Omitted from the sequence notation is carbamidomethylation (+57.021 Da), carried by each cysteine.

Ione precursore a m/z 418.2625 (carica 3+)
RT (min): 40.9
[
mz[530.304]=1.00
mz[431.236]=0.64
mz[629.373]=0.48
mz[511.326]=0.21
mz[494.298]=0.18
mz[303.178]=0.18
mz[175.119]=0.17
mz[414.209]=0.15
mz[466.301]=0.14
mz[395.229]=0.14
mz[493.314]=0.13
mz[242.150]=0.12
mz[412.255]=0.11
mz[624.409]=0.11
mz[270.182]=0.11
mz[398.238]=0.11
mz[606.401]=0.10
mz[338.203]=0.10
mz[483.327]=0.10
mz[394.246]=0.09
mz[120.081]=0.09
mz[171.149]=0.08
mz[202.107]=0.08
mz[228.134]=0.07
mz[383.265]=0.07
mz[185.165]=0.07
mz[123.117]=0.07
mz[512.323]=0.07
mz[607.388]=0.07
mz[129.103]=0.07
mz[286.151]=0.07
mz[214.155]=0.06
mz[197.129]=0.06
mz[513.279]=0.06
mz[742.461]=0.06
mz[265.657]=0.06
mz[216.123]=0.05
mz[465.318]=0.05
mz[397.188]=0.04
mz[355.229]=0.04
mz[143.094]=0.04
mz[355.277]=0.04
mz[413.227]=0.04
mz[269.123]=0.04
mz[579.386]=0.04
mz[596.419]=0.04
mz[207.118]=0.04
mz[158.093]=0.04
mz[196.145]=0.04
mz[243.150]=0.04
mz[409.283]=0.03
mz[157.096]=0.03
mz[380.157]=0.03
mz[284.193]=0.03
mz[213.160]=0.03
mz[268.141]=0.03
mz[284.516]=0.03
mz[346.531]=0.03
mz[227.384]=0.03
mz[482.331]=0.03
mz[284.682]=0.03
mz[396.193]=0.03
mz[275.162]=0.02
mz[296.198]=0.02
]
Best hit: QLLGVLVVQQR [99%]
Mods: none
Formula: C56H101N17O15
Share of listed intensity explained: 78%
Measured neutral mass: 1251.766 Da
Stretches of unproven order: Q1-L2
Peak assignments: 129.103 internal GV-CO | 157.096 internal GV | 158.093 y1-NH3 | 175.119 y1 | 185.165 internal VL-CO | 213.160 internal VL | 214.155 a2 | 216.123 y3^2+ | 228.134 internal VQ | 242.150 b2 | 265.657 y4^2+ | 270.182 internal LGV | 286.151 y2-NH3 | 303.178 y2 | 338.203 b3-NH3 | 355.229 b3 | 383.265 internal LLGV | 394.246 b4-H2O | 395.229 b4-NH3 | 412.255 b4 | 413.227 y3-H2O | 414.209 y3-NH3 | 431.236 y3 | 483.327 a5 | 493.314 b5-H2O | 494.298 b5-NH3 | 511.326 b5 | 513.279 y4-NH3 | 530.304 y4 | 606.401 b6-H2O | 607.388 b6-NH3 | 624.409 b6 | 629.373 y5 | 742.461 y6

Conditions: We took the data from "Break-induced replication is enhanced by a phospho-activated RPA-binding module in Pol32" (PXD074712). Species in the dataset: Escherichia coli and Saccharomyces cerevisiae. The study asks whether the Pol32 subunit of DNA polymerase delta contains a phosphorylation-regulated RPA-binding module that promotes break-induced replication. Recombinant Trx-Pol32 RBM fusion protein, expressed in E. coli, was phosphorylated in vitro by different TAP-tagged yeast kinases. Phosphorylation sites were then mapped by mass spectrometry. The sample: material: recombinant Trx-Pol32 RBM (aa 248-264) fusion protein expressed in E. coli; treatment: in vitro kinase reaction with TAP-tagged Cdc5. Protein digestion was performed with trypsin. The measurements used Orbitrap Exploris 480 as the mass spectrometer and HCD for fragmentation.